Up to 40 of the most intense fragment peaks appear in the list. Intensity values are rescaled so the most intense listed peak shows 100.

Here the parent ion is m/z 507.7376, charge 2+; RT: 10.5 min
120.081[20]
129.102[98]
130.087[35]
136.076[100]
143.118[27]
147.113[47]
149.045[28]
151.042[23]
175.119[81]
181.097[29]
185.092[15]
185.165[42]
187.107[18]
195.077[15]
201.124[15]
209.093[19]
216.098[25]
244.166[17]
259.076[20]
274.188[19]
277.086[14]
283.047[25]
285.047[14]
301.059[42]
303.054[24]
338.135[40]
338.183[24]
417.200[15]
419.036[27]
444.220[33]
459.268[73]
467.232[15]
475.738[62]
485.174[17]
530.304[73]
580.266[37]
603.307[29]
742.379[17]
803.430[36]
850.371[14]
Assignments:
m/z 175.119: y1
m/z 181.097: a2
m/z 209.093: b2
m/z 274.188: y2
m/z 338.135: b3
m/z 459.268: y4
m/z 475.738: precursor-CH4SO^2
m/z 485.174: b4
m/z 530.304: y5
Rank 1: [Gln->pyro-Glu]-QPEM[Oxidation]AGQVR, 0.99
Modifications: cyclisation to pyroglutamate on the N-terminus and oxidation on M4
Elemental formula: C41H67N13O15S
Precursor mass error: +0.6 ppm
Bonds covered: 6 of 8
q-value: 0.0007
Residues the ladder does not order: Q1-P2, G6-Q7

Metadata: Peptides were produced with trypsin as the protease. Spectra from Q Exactive HF, fragmentation method HCD.